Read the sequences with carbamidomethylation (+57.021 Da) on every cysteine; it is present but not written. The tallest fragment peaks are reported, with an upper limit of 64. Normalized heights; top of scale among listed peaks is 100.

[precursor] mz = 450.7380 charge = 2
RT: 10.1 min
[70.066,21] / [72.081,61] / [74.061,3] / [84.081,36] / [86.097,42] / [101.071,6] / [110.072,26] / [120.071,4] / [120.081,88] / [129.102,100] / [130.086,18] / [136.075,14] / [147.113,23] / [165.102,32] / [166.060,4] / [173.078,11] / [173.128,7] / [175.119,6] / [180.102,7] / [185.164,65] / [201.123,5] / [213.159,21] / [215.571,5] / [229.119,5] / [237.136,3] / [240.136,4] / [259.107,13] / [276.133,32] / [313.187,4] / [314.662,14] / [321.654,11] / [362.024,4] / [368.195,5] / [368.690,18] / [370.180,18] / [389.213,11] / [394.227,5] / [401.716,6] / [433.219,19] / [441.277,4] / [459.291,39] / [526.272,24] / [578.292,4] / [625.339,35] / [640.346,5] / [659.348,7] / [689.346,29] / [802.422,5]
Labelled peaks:
* 147.113 = y1 +K
* 389.213 = y4 +NGA
* 526.272 = y5 +H
* 625.339 = y6 +V
* 276.133 = b2 +FQ
* 129.102 = y1-H2O
* 130.086 = y1-NH3
* 201.123 = y2-NH3
* 368.690 = y7-NH3^2
* 259.107 = b2-NH3
* 72.081 = immonium V
* 84.081 = immonium K-NH3
* 101.071 = immonium Q
* 110.072 = immonium H
* 120.081 = immonium F
Peptide matches:
1. FQVHNGAK (prob. 98%)
Modified residues: none | Elemental formula: C40H61N13O11 | Monoisotopic mass: 899.4613 Da | Bonds covered: 4 of 7 | Protein match: Cuticle protein 6 (103316959, A0A7M7HD28) | Residues: 240-247 | Organism: Nasonia vitripennis | Measured neutral mass: 899.461 Da

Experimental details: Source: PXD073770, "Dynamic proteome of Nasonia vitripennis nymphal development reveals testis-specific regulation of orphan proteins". Species sampled: Nasonia vitripennis. Cleavage enzyme: trypsin. The instrument in this experiment was Q Exactive HF.